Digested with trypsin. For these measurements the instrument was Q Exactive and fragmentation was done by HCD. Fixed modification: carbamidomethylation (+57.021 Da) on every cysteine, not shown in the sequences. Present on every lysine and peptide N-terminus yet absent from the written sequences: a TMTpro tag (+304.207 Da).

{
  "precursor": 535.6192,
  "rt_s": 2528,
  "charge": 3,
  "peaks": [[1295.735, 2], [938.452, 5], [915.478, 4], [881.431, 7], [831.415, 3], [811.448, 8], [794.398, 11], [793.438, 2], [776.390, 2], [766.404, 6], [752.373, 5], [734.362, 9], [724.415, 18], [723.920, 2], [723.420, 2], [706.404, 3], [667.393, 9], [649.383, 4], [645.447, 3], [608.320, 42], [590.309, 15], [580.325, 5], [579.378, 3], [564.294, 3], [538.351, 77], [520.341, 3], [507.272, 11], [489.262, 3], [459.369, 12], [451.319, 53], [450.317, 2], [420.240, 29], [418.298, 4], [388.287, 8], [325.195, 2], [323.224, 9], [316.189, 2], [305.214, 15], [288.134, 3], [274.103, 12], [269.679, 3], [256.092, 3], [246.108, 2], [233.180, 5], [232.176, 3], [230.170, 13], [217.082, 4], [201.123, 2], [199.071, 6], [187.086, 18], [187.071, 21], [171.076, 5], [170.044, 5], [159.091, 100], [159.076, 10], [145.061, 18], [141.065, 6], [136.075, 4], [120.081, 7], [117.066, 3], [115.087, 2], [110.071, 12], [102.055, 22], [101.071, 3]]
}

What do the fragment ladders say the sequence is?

Precursor m/z 535.6192 at 3+ works out to 1603.836 Da neutral mass.

y ions read from the C-terminal end; the starting point is water plus a proton (19.018):
y1 451.319: +432.301 = K(+304.21)
y2 538.351: +87.032 = S
y3 667.393: +129.042 = E
y4 724.415: +57.022 = G
y5 811.448: +87.033 = S
From the final y ion to the whole peptide (MH+): 793.40 = a gap (residues unknown)

b ladder from the N-terminus, baseline proton = 1.007:
b1 420.240: +419.233 = possibly D, after taking off the terminal +304.21
b2 507.272: +87.032 = S
b3 608.320: +101.048 = T
b4 794.398: +186.078 = W
b5 881.431: +87.033 = S
b6 938.452: +57.021 = G
Between the last b ion and the whole peptide (MH+ - H2O): 648.38 = a gap (residues unknown)

Reading, N- to C-terminus: [419.233]STWSGESK (unresolved stretches are given as masses).

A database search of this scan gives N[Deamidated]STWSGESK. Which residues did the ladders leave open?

419.233 Da is [TMTpro]-N[Deamidated], whose residues add up to 419.234.
Peptide mass: 1603.834 Da (calculated).

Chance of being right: 99%
Peak assignments: {"102.06": "immonium E", "117.07": "int(SG-CO)", "145.06": "int(SG)", "159.08": "int(GE-CO)", "159.09": "immonium W", "187.07": "int(GE)", "199.07": "int(ES-H2O)", "217.08": "int(ES)", "256.09": "int(SGE-H2O)", "269.68": "y2(2+)", "274.10": "int(SGE)", "288.13": "int(TW)", "305.21": "cleaved tag", "325.20": "y3-H2O(2+)", "420.24": "b1", "451.32": "y1", "489.26": "b2-H2O", "507.27": "b2", "520.34": "y2-H2O", "538.35": "y2", "580.33": "a3", "590.31": "b3-H2O", "608.32": "b3", "649.38": "y3-H2O", "667.39": "y3", "706.40": "y4-H2O", "724.42": "y4", "766.40": "a4", "776.39": "b4-H2O", "793.44": "y5-H2O", "794.40": "b4", "811.45": "y5", "881.43": "b5", "938.45": "b6"}